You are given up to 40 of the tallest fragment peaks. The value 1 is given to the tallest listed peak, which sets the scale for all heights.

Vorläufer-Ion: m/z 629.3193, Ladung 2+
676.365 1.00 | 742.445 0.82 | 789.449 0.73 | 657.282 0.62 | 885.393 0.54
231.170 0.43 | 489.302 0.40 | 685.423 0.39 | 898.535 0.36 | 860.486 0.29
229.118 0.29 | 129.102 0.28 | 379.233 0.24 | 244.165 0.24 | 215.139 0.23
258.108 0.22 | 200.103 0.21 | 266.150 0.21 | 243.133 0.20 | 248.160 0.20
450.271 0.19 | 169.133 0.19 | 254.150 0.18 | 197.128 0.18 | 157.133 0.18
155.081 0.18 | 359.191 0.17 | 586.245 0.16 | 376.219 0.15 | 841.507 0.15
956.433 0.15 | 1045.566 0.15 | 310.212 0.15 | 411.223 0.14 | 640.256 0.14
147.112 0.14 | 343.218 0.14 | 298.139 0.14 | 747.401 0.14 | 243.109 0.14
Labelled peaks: 231.170 [y2], 229.118 [b2], 586.245 [b5], 657.282 [b6], 885.393 [b8], 956.433 [b9], 640.256 [b6-NH3], 258.108 [DAA internal]
Best hit: VENQDAIDAAIV
Est. probability: 0.99
Other possibilities: -
PTMs: none
Molecular formula: C53H88N14O21
Error: -0.6 ppm
Explained intensity: 23%
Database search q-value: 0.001
Source protein: Plasma membrane ATPase (AXG93_3856s1110, A0A176VXJ0)
Location: 375-386
Precursor neutral mass: 1256.624 Da
Peptide ends: one end was not made by the enzyme

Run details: The sample analysed here came from Marchantia polymorpha. Cleavage enzyme: trypsin. Fragmentation was carried out by HCD, with Orbitrap Exploris 480 as the instrument.